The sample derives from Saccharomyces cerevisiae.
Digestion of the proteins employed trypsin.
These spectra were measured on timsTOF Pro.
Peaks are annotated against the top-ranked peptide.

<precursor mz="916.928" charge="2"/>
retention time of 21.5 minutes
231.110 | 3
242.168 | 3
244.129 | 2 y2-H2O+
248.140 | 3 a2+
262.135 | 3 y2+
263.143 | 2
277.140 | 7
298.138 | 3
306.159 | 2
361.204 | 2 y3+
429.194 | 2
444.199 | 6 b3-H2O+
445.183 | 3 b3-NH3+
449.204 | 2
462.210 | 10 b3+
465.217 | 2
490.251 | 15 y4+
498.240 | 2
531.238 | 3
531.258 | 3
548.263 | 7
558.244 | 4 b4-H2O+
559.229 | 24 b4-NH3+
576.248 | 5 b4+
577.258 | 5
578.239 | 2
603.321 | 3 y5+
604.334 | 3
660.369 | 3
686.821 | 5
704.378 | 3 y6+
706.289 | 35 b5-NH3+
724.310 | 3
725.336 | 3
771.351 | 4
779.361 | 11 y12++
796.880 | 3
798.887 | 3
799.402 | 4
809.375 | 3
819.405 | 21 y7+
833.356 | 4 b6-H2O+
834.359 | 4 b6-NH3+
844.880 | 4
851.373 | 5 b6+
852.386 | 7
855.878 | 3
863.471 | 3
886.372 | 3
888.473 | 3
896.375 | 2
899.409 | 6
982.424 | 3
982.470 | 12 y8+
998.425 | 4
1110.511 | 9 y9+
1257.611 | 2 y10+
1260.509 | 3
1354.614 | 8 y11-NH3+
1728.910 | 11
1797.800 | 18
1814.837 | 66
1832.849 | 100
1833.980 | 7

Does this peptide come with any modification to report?
None to report.

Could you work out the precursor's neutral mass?
1831.841 Da. Working: subtract the proton mass 1.00728 from the m/z, then multiply by 2.

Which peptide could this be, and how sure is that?
QFWNFQYDTIEVDK 0.99